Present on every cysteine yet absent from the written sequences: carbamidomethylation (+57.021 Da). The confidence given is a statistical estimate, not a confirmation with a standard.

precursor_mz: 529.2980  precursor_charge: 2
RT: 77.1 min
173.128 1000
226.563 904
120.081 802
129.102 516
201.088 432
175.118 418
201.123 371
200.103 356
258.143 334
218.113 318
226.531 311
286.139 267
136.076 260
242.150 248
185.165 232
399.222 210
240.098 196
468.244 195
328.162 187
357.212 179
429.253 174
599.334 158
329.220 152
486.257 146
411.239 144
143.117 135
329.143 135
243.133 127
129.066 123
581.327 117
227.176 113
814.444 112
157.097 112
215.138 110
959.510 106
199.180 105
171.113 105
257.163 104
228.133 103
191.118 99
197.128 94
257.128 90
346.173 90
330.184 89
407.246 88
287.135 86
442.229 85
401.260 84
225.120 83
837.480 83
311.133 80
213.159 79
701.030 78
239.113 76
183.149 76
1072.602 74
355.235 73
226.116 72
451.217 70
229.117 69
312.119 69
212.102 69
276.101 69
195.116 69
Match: SLGVEIIQQA
Confidence in the match: 99%
Competing matches: none close
Mods: none
Error: -0.1 ppm
Matched intensity: 40%
Cleavages seen: 7 of 9
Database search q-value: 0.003
From protein: Thioredoxin reductase (Ferpe_0870, H9UBU1)
Species: Fervidobacterium pennivorans
Precursor neutral mass: 1056.581 Da
Residues whose order the peaks leave open: S1-L2, Q9-A10
Marked peaks: a2 173.128; y2-NH3 201.088; b2 201.123; y2-H2O 200.103; b3 258.143; y2 218.113; internal GVE 286.139; internal LGVE 399.222; b5-H2O 468.244; y3-H2O 328.162; b4 357.212; b6 599.334; a4 329.220; b5 486.257; y3-NH3 329.143; b6-H2O 581.327; y3 346.173; y4-NH3 442.229; internal IIQ 355.235

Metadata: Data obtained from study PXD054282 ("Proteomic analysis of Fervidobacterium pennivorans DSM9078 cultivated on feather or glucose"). The sample was obtained from Fervidobacterium pennivorans DSM 9078. Proteins were extracted by bead-beating, briefly run into SDS-PAGE as a single band, alkylated and digested with trypsin. Peptides were analysed on an Orbitrap Exploris 480 in data-dependent mode and quantified by spectral counting. Conditions of this sample: strain: DSM 9078; genome: CP003260. The proteins had been digested by trypsin. Mass spectrometer used: Orbitrap Exploris 480.